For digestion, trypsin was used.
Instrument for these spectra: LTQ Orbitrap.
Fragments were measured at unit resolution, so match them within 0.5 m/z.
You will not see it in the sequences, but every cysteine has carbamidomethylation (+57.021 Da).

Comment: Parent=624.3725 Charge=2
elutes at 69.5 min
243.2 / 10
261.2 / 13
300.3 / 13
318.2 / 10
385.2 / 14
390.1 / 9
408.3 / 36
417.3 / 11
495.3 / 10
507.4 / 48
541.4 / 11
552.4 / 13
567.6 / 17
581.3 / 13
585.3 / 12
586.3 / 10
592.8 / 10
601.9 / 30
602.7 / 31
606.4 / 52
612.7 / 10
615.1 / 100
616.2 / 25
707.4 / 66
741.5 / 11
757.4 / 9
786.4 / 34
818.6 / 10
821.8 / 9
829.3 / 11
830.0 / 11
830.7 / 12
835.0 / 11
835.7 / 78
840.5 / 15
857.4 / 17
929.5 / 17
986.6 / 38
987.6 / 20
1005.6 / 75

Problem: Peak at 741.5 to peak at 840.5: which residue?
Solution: They sit 99.0 apart, and that matches valine (V) (residue mass 99.1).

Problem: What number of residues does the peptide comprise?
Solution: A total of 11 residues.

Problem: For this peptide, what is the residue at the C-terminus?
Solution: The residue is arginine (R).

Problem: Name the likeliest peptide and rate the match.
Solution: IEGLQSLVNLR[+6.0201]
ID confidence: very strong

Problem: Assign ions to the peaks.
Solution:
mz,ion
408.3,y(3)
507.4,y(4)
707.4,y(6)
835.7,y(7)
1005.6,y(9)
243.2,b(2)
300.3,b(3)
541.4,b(5)
741.5,b(7)
840.5,b(8)
385.2,a(4)
615.1,precursor-H2O(2+)

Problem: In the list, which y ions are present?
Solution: y3, y4, y6, y7 and y9.